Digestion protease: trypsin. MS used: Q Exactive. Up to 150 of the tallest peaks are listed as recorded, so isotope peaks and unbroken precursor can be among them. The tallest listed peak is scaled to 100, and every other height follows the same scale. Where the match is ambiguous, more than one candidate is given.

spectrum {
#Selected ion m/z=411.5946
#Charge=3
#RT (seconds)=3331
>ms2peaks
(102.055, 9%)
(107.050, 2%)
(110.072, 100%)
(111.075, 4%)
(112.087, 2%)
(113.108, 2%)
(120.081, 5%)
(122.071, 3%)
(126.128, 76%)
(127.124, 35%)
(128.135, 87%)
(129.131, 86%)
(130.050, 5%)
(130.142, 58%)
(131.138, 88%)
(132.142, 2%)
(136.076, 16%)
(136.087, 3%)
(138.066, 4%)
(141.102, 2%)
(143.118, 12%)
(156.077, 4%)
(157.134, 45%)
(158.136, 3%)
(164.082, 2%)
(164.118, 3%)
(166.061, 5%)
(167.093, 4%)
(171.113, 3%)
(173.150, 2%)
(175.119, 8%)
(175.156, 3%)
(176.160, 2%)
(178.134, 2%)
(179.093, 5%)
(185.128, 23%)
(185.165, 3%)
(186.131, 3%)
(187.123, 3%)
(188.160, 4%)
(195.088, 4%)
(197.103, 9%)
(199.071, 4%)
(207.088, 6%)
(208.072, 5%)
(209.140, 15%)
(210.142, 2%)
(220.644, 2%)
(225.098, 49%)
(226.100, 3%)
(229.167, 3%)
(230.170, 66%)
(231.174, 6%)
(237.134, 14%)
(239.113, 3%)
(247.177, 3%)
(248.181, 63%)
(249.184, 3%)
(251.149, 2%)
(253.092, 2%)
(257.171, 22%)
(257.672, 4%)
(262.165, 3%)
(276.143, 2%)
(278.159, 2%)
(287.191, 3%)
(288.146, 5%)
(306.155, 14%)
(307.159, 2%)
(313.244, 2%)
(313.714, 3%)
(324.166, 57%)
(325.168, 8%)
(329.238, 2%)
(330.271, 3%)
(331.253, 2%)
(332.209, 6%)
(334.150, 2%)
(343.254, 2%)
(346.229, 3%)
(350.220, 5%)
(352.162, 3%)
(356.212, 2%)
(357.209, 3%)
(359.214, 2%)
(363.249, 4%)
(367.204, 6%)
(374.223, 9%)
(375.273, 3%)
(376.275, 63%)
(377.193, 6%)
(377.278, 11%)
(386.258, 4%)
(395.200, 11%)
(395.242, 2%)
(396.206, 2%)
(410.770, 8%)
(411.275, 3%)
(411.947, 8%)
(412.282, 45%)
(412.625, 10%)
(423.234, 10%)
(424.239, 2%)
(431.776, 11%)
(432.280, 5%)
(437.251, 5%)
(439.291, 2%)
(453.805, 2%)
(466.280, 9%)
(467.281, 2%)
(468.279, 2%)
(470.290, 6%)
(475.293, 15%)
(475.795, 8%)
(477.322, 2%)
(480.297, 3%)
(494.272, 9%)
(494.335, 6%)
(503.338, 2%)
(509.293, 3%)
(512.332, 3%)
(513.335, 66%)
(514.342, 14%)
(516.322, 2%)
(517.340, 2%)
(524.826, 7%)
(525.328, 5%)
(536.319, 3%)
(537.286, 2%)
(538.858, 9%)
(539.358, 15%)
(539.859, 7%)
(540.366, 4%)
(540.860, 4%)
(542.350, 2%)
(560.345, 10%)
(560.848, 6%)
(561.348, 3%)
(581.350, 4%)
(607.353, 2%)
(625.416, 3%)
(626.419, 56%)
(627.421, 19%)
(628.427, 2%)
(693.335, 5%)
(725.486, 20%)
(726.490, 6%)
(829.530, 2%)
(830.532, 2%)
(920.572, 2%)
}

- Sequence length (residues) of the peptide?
  9 amino acid residues.

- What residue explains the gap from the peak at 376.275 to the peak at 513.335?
  Between the peaks lies a gap of 137.060, matching histidine (H), for which the residue mass is 137.059.

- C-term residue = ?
  Lysine (K).

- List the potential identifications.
  LAVSHVIHK(tmt) (99%)

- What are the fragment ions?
  110.072: H immonium; 111.075: H immonium iso1; 126.128: reporter ion; 127.124: reporter ion; 128.135: reporter ion; 129.131: reporter ion; 130.142: reporter ion; 131.138: reporter ion; 132.142: reporter ion iso1; 143.118: AV-CO internal; 157.134: a2; 158.136: a2 iso1; 171.113: AV internal; 185.128: b2; 186.131: b2 iso1; 197.103: SH-CO internal; 207.088: SH-H2O internal; 209.140: HV-CO internal; 210.142: HV-CO internal iso1; 225.098: SH internal; 226.100: SH internal iso1; 230.170: cleaved tag; 231.174: cleaved tag iso1; 237.134: HV internal; 251.149: IH internal; 257.171: y2^2+; 257.672: y2^2+ iso1; 306.155: VSH-H2O internal; 307.159: VSH-H2O internal iso1; 313.714: y3^2+; 324.166: VSH internal; 325.168: VSH internal iso1; 350.220: y7^3+; 363.249: y4^2+; 376.275: y1; 377.278: y1 iso1; 395.200: AVSH internal; 396.206: AVSH internal iso1; 423.234: VSHV internal; 424.239: VSHV internal iso1; 431.776: y5^2+; 432.280: y5^2+ iso1; 437.251: SHVI internal; 475.293: y6^2+; 475.795: y6^2+ iso1; 513.335: y2; 514.342: y2 iso1; 524.826: y7^2+; 525.328: y7^2+ iso1; 560.345: y8^2+; 560.848: y8^2+ iso1; 561.348: y8^2+ iso2; 607.353: b6; 626.419: y3; 627.421: y3 iso1; 628.427: y3 iso2; 725.486: y4; 726.490: y4 iso1